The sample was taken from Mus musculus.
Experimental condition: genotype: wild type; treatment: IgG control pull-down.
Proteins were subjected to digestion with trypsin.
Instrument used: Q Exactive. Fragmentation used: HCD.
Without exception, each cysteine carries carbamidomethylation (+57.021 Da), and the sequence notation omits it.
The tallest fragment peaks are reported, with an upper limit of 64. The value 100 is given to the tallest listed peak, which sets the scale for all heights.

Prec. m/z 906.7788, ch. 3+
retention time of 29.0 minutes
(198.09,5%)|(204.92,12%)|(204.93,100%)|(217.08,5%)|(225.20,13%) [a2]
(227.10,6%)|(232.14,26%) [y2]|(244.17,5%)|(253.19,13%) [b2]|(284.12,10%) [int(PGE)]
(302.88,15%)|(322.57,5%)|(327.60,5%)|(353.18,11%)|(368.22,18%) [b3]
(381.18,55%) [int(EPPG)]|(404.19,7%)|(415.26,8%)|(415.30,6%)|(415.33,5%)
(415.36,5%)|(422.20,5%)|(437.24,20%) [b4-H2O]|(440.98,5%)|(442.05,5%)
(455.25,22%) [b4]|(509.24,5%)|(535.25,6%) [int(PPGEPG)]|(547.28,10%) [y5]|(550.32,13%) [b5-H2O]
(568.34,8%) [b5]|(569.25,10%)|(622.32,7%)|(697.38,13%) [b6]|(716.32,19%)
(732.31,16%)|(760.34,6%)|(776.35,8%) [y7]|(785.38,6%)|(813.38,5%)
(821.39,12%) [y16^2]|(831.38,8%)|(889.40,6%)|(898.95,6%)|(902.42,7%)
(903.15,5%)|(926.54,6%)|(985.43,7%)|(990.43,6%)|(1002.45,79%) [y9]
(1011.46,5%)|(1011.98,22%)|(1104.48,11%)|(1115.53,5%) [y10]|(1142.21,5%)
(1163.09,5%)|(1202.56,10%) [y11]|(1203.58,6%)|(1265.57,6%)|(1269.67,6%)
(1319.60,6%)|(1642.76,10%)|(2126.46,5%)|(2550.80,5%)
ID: (+26)-LLDSLEPPGEPGPSTSIPENDTVDGR (low, 40%); anything else (low, 60%)
Observed mass: 2717.315 Da